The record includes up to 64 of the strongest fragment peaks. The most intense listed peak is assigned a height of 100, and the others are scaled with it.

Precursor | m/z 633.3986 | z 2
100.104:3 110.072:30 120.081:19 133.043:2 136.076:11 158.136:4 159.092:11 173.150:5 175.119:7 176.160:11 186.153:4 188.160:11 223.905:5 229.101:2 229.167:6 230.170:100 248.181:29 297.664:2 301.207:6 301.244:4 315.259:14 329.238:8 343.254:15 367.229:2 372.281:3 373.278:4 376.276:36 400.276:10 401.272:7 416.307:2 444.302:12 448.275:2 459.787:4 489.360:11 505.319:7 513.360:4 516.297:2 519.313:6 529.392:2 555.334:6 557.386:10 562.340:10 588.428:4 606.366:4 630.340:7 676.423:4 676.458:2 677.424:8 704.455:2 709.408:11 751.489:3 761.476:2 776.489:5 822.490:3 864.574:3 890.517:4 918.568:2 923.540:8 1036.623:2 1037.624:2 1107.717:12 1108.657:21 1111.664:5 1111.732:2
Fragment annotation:
- y1+ +K(+229.16), 376.276
- y2+ +E, 505.319
- y3+ +G, 562.340
- y4+ +F, 709.408
- y5+ +L, 822.490
- y6+ +T, 923.540
- b1+ +(+229.16)-L, 343.254
- b2+ +T, 444.302
- b3+ +L, 557.386
- b4+ +F, 704.455
- b5+ +G, 761.476
- b6+ +E, 890.517
- a1+, 315.259
- a2+, 416.307
- a3+, 529.392
- a4+, 676.458
- imm(F), 120.081
- intact tag, 230.170
Ranking:
1. (+229.16)-LTLFGEK(+229.16) (99%)
Bond coverage: 6 of 6 | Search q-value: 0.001 | Protein match: Myosin regulatory light chain 2, atrial isoform (Myl7, Q9QVP4) | Position in protein: 91-97 | Taxon: Mus musculus | Residues the ladder does not order: none

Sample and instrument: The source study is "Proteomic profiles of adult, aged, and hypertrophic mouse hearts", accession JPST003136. Sampled organism(s): Mus musculus. Sample details: strain: C57BL/6J; material: heart left ventricle. Digested with trypsin. How were the spectra acquired? On Q Exactive, using HCD.